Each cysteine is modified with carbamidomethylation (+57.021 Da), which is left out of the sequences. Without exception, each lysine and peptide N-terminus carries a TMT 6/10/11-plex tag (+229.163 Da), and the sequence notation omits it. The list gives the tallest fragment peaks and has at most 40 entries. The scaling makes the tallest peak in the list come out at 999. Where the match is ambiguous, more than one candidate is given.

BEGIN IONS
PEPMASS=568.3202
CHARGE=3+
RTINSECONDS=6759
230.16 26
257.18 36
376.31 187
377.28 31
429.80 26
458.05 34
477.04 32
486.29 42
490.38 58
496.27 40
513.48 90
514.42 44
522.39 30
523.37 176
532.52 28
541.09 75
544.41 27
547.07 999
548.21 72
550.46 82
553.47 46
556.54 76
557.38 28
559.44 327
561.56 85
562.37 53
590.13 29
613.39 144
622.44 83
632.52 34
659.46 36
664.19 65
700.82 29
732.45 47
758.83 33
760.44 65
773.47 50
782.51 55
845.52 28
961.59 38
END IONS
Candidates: {"M[Oxidation]LLELSEEHK": "almost certain"}
Modified residues: oxidation on M1 | Mass error: +0.6 ppm | Backbone bonds with an ion: 5 of 9 | Protein: COMM domain-containing protein 2 (COMMD2, Q86X83) | Protein positions: 1-10 | Protein's organism: Homo sapiens | Residues the ladder does not order: M1-L2, L3-E4, S6-E8
Fragment ions: y1 at 376.31, y5 2+ at 429.80, y6 2+ at 486.29, b2 at 490.38, y2 at 513.48, b4 at 732.45, b5 at 845.52

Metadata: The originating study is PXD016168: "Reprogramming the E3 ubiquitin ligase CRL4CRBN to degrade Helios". The sample originates from Homo sapiens. The sample: run type: fraction series; strain: Jurkat; material: cells; health: T-cell acute lymphoblastic leukemia cell line; time: 4 hours; tmt channels: vehicle (DMSO) x3, ALV1 1 µM, ALV2 1 µM; fraction: 24. The digestion used trypsin. Fragmentation by CID; spectra measured on Orbitrap Fusion Lumos. MS2 resolution: low (0.5 m/z tolerance).